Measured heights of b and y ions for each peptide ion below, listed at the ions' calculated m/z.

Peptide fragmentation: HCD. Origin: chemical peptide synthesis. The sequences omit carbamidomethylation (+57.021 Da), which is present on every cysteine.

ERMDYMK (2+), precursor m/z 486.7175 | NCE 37
1) [147.113,270] <y1>
2) [278.153,100] <y2>
3) [286.151,60] <b2>
4) [417.191,10] <b3>
5) [422.196,10] <y6^2>
6) [441.217,30] <y3>
7) [532.218,999] <b4>
8) [695.282,380] <b5>
9) [826.322,70] <b6>

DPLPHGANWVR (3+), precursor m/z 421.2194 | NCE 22
1) [175.119,40] <y1>
2) [213.087,180] <b2>
3) [274.187,60] <y2>
4) [280.645,20] <b5^2>
5) [287.658,10] <y4^2>
6) [326.171,80] <b3>
7) [344.674,20] <b7^2>
8) [401.696,20] <b8^2>
9) [420.217,509] <y7^2>
10) [468.744,999] <y8^2>
11) [525.286,569] <y9^2>
12) [573.812,130] <y10^2>
13) [574.310,160] <y4>
14) [645.347,20] <y5>
15) [702.368,190] <y6>
16) [839.427,30] <y7>
17) [936.480,10] <y8>

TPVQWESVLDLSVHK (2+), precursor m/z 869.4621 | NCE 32
1) [147.113,440] <y1>
2) [199.108,699] <b2>
3) [284.172,639] <y2>
4) [298.176,450] <b3>
5) [426.235,929] <b4>
6) [470.272,360] <y4>
7) [583.356,500] <y5>
8) [698.383,290] <y6>
9) [811.467,519] <y7>
10) [997.568,749] <y9>
11) [1126.610,999] <y10>
12) [1155.568,270] <b10>
13) [1312.690,999] <y11>
14) [1440.748,260] <y12>
15) [1539.817,400] <y13>

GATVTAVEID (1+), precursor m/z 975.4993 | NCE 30
1) [230.114,526] <b3>
2) [247.129,315] <y2>
3) [329.182,631] <b4>
4) [430.230,421] <b5>
5) [501.267,999] <b6>
6) [600.335,526] <b7>
7) [729.378,473] <b8>

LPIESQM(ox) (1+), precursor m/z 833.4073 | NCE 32
1) [166.053,450] <y1>
2) [211.144,959] <b2>
3) [294.112,350] <y2>
4) [324.228,340] <b3>
5) [381.144,390] <y3>
6) [453.271,999] <b4>
7) [510.186,180] <y4>
8) [540.303,380] <b5>
9) [623.271,30] <y5>
10) [668.361,330] <b6>
11) [720.323,500] <y6>

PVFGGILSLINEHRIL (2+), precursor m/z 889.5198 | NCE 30
1) [132.102,70] <y1>
2) [197.128,719] <b2>
3) [344.197,250] <b3>
4) [401.218,80] <b4>
5) [401.287,190] <y3>
6) [458.240,430] <b5>
7) [538.346,340] <y4>
8) [571.324,450] <b6>
9) [684.408,290] <b7>
10) [689.414,90] <y12^2>
11) [717.925,110] <y13^2>
12) [767.430,320] <b14^2>
13) [771.440,90] <b8>
14) [781.432,509] <y6>
15) [791.459,809] <y14^2>
16) [823.972,210] <b15^2>
17) [840.993,100] <y15^2>
18) [884.524,120] <b9>
19) [894.516,470] <y7>
20) [1007.600,280] <y8>
21) [1094.632,899] <y9>
22) [1207.716,999] <y10>
23) [1320.800,120] <y11>
24) [1377.821,180] <y12>
25) [1434.843,350] <y13>
26) [1581.911,320] <y14>

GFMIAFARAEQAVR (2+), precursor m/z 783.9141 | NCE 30
1) [175.119,999] <y1>
2) [205.097,190] <b2>
3) [274.187,50] <y2>
4) [336.138,669] <b3>
5) [345.224,70] <y3>
6) [415.236,20] <y7^2>
7) [449.222,150] <b4>
8) [450.754,30] <y8^2>
9) [473.283,420] <y4>
10) [520.259,120] <b5>
11) [524.288,60] <y9^2>
12) [559.807,40] <y10^2>
13) [602.326,60] <y5>
14) [611.805,30] <b11^2>
15) [616.349,60] <y11^2>
16) [647.324,50] <b12^2>
17) [667.327,30] <b6>
18) [673.363,220] <y6>
19) [681.869,50] <y12^2>
20) [894.465,50] <b8>
21) [900.501,30] <y8>
22) [965.503,20] <b9>
23) [1094.545,170] <b10>
24) [1118.607,30] <y10>
25) [1222.604,40] <b11>
26) [1293.641,70] <b12>
27) [1392.709,180] <b13>

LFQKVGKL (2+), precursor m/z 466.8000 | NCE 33
1) [132.102,340] <y1>
2) [260.197,190] <y2>
3) [261.160,360] <b2>
4) [317.218,380] <y3>
5) [336.724,90] <y6^2>
6) [389.218,90] <b3>
7) [401.253,40] <b7^2>
8) [410.258,729] <y7^2>
9) [416.287,460] <y4>
10) [517.313,50] <b4>
11) [544.382,759] <y5>
12) [616.382,120] <b5>
13) [672.440,909] <y6>
14) [801.498,60] <b7>
15) [819.509,999] <y7>

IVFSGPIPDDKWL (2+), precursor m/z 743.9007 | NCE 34
1) [132.102,50] <y1>
2) [213.160,989] <b2>
3) [318.181,140] <y2>
4) [360.228,110] <b3>
5) [387.195,40] <y6^2>
6) [446.276,140] <y3>
7) [447.260,60] <b4>
8) [504.282,50] <b5>
9) [561.303,110] <y4>
10) [601.334,80] <b6>
11) [676.330,20] <y5>
12) [714.419,40] <b7>
13) [773.383,999] <y6>
14) [886.467,30] <y7>
15) [983.520,110] <y8>
16) [1040.541,140] <y9>
17) [1041.525,50] <b10>
18) [1127.573,150] <y10>
19) [1274.642,170] <y11>
20) [1373.710,30] <y12>

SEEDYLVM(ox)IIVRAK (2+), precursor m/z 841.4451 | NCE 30
1) [147.113,190] <y1>
2) [217.082,589] <b2>
3) [218.150,60] <y2>
4) [346.124,150] <b3>
5) [374.251,500] <y3>
6) [461.151,410] <b4>
7) [473.319,390] <y4>
8) [529.841,50] <y9^2>
9) [586.404,509] <y5>
10) [611.373,340] <y10^2>
11) [624.215,390] <b5>
12) [668.886,200] <y11^2>
13) [699.488,360] <y6>
14) [732.874,70] <b12^2>
15) [733.408,360] <y12^2>
16) [737.299,320] <b6>
17) [836.367,170] <b7>
18) [846.523,789] <y7>
19) [945.591,999] <y8>
20) [983.403,70] <b8>
21) [1058.675,729] <y9>
22) [1096.487,120] <b9>
23) [1209.571,50] <b10>
24) [1221.739,230] <y10>
25) [1336.766,130] <y11>
26) [1464.740,50] <b12>
27) [1465.808,60] <y12>

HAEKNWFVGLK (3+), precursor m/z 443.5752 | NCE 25
1) [147.113,885] <y1>
2) [209.103,514] <b2>
3) [233.624,29] <b4^2>
4) [260.197,143] <y2>
5) [282.181,29] <y5^2>
6) [290.646,285] <b5^2>
7) [317.218,571] <y3>
8) [338.146,171] <b3>
9) [375.221,86] <y6^2>
10) [383.685,457] <b6^2>
11) [416.287,999] <y4>
12) [432.242,200] <y7^2>
13) [457.219,257] <b7^2>
14) [466.241,428] <b4>
15) [496.290,114] <y8^2>
16) [506.754,114] <b8^2>
17) [535.264,171] <b9^2>
18) [560.811,114] <y9^2>
19) [563.355,913] <y5>
20) [580.284,86] <b5>
21) [591.806,143] <b10^2>
22) [596.330,457] <y10^2>
23) [749.434,400] <y6>
24) [766.363,29] <b6>
25) [863.477,86] <y7>

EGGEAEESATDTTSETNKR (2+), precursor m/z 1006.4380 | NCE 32
1) [175.119,237] <y1>
2) [187.071,263] <b2>
3) [244.093,210] <b3>
4) [373.135,197] <b4>
5) [417.257,131] <y3>
6) [444.173,184] <b5>
7) [518.305,184] <y4>
8) [573.215,158] <b6>
9) [647.347,105] <y5>
10) [655.813,92] <y12^2>
11) [702.258,79] <b7>
12) [720.334,105] <y13^2>
13) [734.379,302] <y6>
14) [784.855,118] <y14^2>
15) [789.290,79] <b8>
16) [820.374,171] <y15^2>
17) [835.427,263] <y7>
18) [860.327,66] <b9>
19) [913.406,105] <y17^2>
20) [936.474,605] <y8>
21) [941.917,131] <y18^2>
22) [1051.501,592] <y9>
23) [1152.549,789] <y10>
24) [1223.586,526] <y11>
25) [1310.618,999] <y12>
26) [1439.661,460] <y13>
27) [1568.703,250] <y14>
28) [1639.741,145] <y15>

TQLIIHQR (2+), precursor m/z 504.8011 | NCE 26
1) [175.119,60] <y1>
2) [230.114,819] <b2>
3) [303.178,110] <y2>
4) [333.706,20] <y5^2>
5) [343.198,450] <b3>
6) [390.248,240] <y6^2>
7) [440.236,350] <y3>
8) [454.277,90] <y7^2>
9) [456.282,180] <b4>
10) [553.320,579] <y4>
11) [569.366,40] <b5>
12) [666.405,609] <y5>
13) [706.425,50] <b6>
14) [779.489,999] <y6>
15) [834.483,30] <b7>

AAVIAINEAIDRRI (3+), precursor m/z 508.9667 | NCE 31
1) [143.081,120] <b2>
2) [222.656,20] <y3^2>
3) [242.150,150] <b3>
4) [355.234,20] <b4>
5) [372.230,30] <y6^2>
6) [444.304,130] <y3>
7) [493.773,80] <y8^2>
8) [550.315,190] <y9^2>
9) [585.833,999] <y10^2>
10) [642.375,849] <y11^2>
11) [691.909,350] <y12^2>
12) [727.428,60] <y13^2>